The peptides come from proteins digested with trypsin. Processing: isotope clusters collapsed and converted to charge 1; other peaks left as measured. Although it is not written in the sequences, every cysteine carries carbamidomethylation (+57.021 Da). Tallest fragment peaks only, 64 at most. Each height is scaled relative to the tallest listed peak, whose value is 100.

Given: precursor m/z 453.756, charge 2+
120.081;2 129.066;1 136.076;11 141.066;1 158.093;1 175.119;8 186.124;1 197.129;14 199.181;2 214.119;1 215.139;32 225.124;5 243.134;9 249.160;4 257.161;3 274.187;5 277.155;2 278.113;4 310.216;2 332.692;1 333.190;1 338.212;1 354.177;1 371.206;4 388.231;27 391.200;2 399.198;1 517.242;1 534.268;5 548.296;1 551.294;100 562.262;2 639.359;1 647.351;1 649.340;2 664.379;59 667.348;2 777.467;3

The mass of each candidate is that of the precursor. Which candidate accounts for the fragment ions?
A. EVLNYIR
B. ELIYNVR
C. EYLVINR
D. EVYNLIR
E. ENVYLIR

Pick B, ELIYNVR. Count of matched b and y ions: 2 for A, 8 for B, 2 for C, 2 for D and 2 for E.

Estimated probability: 0.99
Marked peaks:
y1 +R	175.119
y2 +V	274.187
y3 +N	388.231
y4 +Y	551.294
y5 +I	664.379
y5++	332.692
y6 +L	777.467
b2 +EL	243.134
y1-NH3	158.093
y2-NH3	257.161
y3-NH3	371.206
y4-NH3	534.268
y5-NH3	647.351
b2-H2O	225.124
b3-H2O	338.212
a2	215.139
int(NV-CO)	186.124
int(NV)	214.119
int(IY-CO)	249.160
int(IY)	277.155
int(YN)	278.113
int(IYN)	391.200
Imm-Y	136.076